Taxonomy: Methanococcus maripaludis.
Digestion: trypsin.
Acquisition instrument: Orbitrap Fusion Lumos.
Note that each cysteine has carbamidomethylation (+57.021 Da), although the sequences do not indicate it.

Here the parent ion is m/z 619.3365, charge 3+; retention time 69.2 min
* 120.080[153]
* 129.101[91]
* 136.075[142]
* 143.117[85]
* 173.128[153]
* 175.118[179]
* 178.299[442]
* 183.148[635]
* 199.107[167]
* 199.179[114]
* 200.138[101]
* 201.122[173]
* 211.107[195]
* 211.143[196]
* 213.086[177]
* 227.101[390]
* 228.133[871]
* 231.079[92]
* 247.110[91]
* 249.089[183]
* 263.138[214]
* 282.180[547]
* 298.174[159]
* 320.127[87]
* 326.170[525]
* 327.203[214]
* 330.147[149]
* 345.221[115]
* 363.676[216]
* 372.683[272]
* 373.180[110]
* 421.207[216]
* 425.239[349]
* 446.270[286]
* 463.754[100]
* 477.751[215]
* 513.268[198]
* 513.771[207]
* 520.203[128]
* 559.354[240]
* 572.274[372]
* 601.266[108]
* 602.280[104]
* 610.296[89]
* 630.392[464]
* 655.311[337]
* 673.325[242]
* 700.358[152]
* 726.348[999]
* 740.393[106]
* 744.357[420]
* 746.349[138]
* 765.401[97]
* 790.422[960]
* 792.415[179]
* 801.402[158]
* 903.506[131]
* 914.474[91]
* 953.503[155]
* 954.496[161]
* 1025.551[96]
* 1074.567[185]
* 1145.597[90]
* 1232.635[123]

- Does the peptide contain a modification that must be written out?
  No, none to report.

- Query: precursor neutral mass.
  M = (m/z − 1.00728) × 3 = 1854.988 Da.

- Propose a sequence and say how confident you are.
  VQVPSISAGNICALTGLR (confidence 0.99)

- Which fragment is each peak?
  y1 = 175.12, y3 = 345.22, y4 = 446.27, y5 = 559.35, y6 = 630.39, y7 = 790.42, y8 = 903.51, y10 = 1074.57, y11 = 1145.60, y12 = 1232.64, y15^2 = 765.40, b2 = 228.13, b3 = 327.20, b10 = 953.50, b2-17 = 211.11, a2 = 200.14, int PSI = 298.17, int PSISAG = 513.27

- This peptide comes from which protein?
  Elongation factor 2 (fusA, Q6LXI2), residues 347 to 364.

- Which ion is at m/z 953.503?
  The peak at m/z 953.503 belongs to b10, i.e. the first 10 residues (VQVPSISAGN), charge 1+.